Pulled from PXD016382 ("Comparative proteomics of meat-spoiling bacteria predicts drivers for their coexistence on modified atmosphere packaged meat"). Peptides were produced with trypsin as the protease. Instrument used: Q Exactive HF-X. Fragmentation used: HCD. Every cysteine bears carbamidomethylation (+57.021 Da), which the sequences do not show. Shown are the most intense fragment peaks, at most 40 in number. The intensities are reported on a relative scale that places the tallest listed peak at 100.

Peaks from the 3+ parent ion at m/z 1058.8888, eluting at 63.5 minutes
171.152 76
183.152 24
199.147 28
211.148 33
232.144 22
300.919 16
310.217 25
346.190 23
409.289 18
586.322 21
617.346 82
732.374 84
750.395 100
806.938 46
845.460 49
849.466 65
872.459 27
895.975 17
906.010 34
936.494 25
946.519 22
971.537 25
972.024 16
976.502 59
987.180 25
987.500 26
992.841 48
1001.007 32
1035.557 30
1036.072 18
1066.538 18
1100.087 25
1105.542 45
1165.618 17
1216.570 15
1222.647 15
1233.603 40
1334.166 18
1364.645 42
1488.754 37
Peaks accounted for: a2 = 171.152; int(PI-CO) = 183.152; b2 = 199.147; int(PI) = 211.148; y2 = 232.144; int(VPI) = 310.217; y3 = 346.190; b4 = 409.289; y6 = 617.346; y7 = 732.374; y8 = 845.460; b15++ = 849.466; b16++ = 906.010; b17++ = 971.537; y9 = 976.502; y26+++ = 992.841; b18++ = 1035.557; b19++ = 1100.087; y10 = 1105.542; b20++ = 1165.618; y11-NH3 = 1216.570; y11 = 1233.603; y23++ = 1334.166; y12 = 1364.645; y26++ = 1488.754
Call: VVPIVHNRPIEDVNDIMQEMIDGTINGR [90%]
Calculated mass: 3173.5962 Da | Bond coverage: 13 of 27 | Order taken from the database: P3-I4, H6-D15, G23-I25, G27-R28